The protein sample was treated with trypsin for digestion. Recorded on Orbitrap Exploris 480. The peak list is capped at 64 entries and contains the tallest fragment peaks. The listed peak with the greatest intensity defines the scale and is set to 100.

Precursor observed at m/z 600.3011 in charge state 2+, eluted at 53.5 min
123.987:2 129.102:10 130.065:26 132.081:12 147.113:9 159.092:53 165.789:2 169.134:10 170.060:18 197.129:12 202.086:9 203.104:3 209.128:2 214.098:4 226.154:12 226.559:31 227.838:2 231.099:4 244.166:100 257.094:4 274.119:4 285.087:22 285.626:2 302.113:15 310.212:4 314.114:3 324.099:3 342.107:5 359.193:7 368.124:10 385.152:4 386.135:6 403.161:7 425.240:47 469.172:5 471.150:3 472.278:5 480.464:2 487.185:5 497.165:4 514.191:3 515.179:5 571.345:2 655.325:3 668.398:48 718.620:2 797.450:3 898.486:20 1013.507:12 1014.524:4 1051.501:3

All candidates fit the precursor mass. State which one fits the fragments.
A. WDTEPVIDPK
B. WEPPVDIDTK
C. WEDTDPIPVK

Answer: A

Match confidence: confident
Explained peaks:
y1 147.11
y2 244.17
y3 359.19
y4 472.28
y5 571.35
y6 668.40
y8 898.49
y9 1013.51
b2 302.11
b3 403.16
y1-H2O 129.10
y2-H2O 226.15
b3-H2O 385.15
b4-H2O 514.19
a2 274.12
int(PV-CO) 169.13
int(PV) 197.13
int(TE-CO) 203.10
int(TE) 231.10
int(PVI) 310.21
int(PVID) 425.24
immonium W 159.09